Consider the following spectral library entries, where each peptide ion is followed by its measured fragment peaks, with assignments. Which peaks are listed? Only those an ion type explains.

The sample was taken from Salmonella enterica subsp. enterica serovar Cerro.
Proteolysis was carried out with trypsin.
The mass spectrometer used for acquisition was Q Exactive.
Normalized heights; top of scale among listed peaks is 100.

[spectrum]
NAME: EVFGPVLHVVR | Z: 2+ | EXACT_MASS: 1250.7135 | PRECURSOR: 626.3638
idx,m/z,relative abundance,ion
1,102.055,13.81,a1
2,110.071,38.72,imm(H)
3,120.081,100.00,imm(F)
4,127.087,4.74,GP-CO internal
5,155.081,10.94,GP internal
6,169.133,21.64,PV-CO internal
7,175.119,35.38,y1
8,185.165,7.55,VL-CO internal
9,197.128,12.15,PV internal
10,201.123,98.24,a2
11,205.097,4.79,FG internal
12,211.107,13.99,b2-H2O
13,213.160,5.36,VL internal
14,229.117,38.31,b2
15,254.150,8.21,GPV internal
16,274.187,11.52,y2
17,358.174,10.58,b3-H2O
18,410.263,29.86,y7++
19,438.774,25.78,y8++
20,510.314,36.23,y4
21,512.309,19.13,y9++
22,623.398,32.59,y5
23,722.460,8.65,y6
24,819.518,36.40,y7
25,876.540,47.85,y8
26,1023.609,38.13,y9
Conf.: 99%

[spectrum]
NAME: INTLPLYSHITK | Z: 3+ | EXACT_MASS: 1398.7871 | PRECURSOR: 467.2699
idx,m/z,relative abundance,ion
1,110.072,29.69,imm(H)
2,129.102,58.96,y1-H2O
3,130.087,23.13,y1-NH3
4,136.076,50.03,imm(Y)
5,147.113,31.82,y1
6,200.140,9.00,a2
7,211.108,26.53,b2-NH3
8,228.134,46.47,b2
9,230.151,6.32,y2-H2O
10,248.161,36.41,y2
11,311.171,54.79,b3-H2O
12,312.153,7.73,b3-NH3
13,329.181,32.38,b3
14,338.182,24.04,SHI internal
15,388.161,35.04,YSH internal
16,479.772,63.65,y8++
17,498.304,17.77,y4
18,501.243,19.59,LYSH internal
19,585.329,58.17,y5
20,598.297,47.10,PLYSH internal
21,711.382,37.51,PLYSHI internal
22,748.398,100.00,y6
23,861.479,40.15,y7
24,958.534,99.68,y8
Conf.: 99%